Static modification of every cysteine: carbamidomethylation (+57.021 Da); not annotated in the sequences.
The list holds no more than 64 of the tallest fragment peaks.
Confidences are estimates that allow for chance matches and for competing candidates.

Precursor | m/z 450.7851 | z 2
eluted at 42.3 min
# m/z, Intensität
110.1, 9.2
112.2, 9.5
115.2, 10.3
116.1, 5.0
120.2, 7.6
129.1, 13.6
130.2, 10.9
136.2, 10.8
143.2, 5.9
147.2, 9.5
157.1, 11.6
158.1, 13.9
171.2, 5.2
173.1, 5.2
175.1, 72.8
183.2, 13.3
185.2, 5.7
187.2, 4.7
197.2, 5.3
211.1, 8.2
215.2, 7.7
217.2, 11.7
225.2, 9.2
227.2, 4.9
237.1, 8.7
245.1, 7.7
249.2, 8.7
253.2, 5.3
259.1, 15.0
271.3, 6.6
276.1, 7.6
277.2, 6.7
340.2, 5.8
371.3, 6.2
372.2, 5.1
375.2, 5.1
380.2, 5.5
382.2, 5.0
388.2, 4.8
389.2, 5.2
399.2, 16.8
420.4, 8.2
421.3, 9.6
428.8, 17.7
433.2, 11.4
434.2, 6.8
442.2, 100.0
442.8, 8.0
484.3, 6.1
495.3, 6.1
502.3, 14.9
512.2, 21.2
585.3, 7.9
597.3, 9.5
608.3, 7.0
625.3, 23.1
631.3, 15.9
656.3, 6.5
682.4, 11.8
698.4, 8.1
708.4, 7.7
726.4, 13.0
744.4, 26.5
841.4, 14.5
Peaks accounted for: y1 +R 175.1, y2 +T 276.1, y3 +L 389.2, y4 +I 502.3, y5 +E 631.3, y6 +L 744.4, b3 +RLE 399.2, b4 +I 512.2, b5 +L 625.3, b6 +T 726.4, y1-H2O 157.1, y1-NH3 158.1, y2-NH3 259.1, b2-NH3 253.2, b3-NH3 382.2, b4-NH3 495.3, b5-NH3 608.3, b6-H2O 708.4, a1 129.1, a5 597.3, a6 698.4
Likeliest peptide: RLEILTR
Confidence in the match: 0.99
Modifications: none
Formula: C39H73N13O11
Theoretical neutral mass: 899.5553 Da
Matched intensity: 42%
Bonds covered: 6 of 6
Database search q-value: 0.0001
Measured neutral mass: 899.556 Da

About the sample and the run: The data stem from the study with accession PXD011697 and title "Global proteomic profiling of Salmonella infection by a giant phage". Sample source (organism): Salmonella phage SPN3US. Conditions of this sample: material: cells; medium: M9CA medium with glucose. Enzymatic digestion was performed using trypsin. Measured on Orbitrap Fusion Lumos. Low-resolution MS/MS; allow 0.5 m/z on fragment masses.